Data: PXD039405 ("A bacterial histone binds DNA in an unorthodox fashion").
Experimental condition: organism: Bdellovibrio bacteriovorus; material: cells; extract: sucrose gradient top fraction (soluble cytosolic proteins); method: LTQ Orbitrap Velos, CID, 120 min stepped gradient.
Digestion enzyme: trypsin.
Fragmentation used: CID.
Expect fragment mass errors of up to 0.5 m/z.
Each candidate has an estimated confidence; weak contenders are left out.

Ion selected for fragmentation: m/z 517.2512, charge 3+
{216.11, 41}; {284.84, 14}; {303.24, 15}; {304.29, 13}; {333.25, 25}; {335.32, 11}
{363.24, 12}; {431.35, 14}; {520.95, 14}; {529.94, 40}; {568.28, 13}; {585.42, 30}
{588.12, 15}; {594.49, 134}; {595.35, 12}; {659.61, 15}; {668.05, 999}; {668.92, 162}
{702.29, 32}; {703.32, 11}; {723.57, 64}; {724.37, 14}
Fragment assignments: 529.94 (y8++); 594.49 (y9++); 668.05 (y10++); 216.11 (b2); 585.42 (y9-H2O++)
Top hit: SQFEELFTHQQR
ID confidence: 0.99
Mods: none
Error: -0.2 ppm
Bond coverage: 3 of 11
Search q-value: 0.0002
Taxon: Bdellovibrio bacteriovorus
Order not shown by the fragments: S1-Q2, E5-R12